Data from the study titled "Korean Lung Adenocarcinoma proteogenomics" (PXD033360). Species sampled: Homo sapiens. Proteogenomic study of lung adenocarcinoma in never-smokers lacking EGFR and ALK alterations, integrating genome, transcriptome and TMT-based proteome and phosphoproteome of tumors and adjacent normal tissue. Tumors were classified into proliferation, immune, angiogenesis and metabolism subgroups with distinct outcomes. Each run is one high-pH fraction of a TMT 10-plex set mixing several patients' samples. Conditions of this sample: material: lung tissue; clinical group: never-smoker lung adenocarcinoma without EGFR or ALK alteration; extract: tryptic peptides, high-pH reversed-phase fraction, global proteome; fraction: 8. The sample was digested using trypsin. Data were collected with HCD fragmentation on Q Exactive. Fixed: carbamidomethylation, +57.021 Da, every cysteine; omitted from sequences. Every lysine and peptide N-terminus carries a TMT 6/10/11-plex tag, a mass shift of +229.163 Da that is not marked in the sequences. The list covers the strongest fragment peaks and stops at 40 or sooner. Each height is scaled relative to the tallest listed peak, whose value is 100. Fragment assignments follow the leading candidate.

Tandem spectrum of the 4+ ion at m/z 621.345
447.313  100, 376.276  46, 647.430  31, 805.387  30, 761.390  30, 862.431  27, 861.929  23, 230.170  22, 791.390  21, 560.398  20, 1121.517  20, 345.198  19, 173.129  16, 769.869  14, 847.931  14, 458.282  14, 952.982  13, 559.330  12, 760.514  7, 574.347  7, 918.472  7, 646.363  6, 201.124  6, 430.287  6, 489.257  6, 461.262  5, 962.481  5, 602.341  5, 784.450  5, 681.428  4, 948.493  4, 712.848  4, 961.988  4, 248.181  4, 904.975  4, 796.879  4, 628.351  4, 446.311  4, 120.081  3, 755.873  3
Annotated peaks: 120.081 -> imm. F, 173.129 -> int(LS-CO), 201.124 -> int(LS), 230.170 -> whole tag, 345.198 -> b1, 376.276 -> y1, 430.287 -> a2, 447.313 -> y2, 458.282 -> b2, 489.257 -> int(FRNA), 559.330 -> b3, 560.398 -> y3, 628.351 -> b4-H2O, 646.363 -> b4, 647.430 -> y4, 681.428 -> y10++, 712.848 -> b11++, 760.514 -> y5, 761.390 -> b5, 769.869 -> b12++, 796.879 -> b13-NH3++, 805.387 -> b13++, 861.929 -> b14++, 862.431 -> b6, 918.472 -> b15++, 952.982 -> b16-H2O++, 961.988 -> b16++, 1121.517 -> b9
Top hit: DITSDTSGDFRNALLSLAK
Probability: 99%
PTMs: only the fixed ones
Chemical formula: C102[13C]8H182N26[15N]2O36
Explained intensity: 86%
Cleavages seen: 15 of 18
Taxon: Homo sapiens